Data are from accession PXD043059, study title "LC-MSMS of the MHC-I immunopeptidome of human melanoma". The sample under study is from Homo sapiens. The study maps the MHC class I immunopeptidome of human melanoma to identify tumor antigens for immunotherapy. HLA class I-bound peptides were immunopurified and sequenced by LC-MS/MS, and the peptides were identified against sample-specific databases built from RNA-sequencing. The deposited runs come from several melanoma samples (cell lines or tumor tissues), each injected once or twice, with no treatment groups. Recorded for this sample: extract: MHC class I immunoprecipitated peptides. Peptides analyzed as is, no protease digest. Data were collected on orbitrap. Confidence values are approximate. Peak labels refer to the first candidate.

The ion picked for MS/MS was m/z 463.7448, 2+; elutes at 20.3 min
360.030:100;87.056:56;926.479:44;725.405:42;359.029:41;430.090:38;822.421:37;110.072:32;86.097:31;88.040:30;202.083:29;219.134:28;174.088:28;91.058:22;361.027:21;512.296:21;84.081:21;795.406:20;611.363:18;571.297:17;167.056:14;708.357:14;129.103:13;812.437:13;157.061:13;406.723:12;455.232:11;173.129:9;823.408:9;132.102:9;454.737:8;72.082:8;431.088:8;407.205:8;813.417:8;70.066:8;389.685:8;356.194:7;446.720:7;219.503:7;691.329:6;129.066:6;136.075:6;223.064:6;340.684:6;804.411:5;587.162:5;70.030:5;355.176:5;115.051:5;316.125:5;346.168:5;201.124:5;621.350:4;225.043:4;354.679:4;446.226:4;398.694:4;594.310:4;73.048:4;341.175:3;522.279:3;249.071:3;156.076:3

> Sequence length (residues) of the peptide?
Residues: 8.

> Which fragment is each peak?
immonium V at 72.08 | immonium L/I at 86.10 | a1 at 87.06 | immonium H at 110.07 | y1 at 132.10 | a2 at 174.09 | y2-H2O at 201.12 | b2 at 202.08 | y2 at 219.13 | b3 at 316.13 | b6-NH3++ at 346.17 | b6++ at 354.68 | y3 at 356.19 | b7-NH3++ at 389.69 | y7++ at 406.72 | precursor-H2O++ at 454.74 | precursor-NH3++ at 455.23 | y4 at 512.30 | b5 at 571.30 | y5 at 611.36 | b6-NH3 at 691.33 | b6 at 708.36 | y6 at 725.41 | y7-NH3 at 795.41 | y7 at 812.44 | precursor at 926.48

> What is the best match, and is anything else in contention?
- NSNVRHSL (prob. 0.99)

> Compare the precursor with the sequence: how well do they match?
The computed m/z is 463.7438; the error is therefore +2.2 ppm.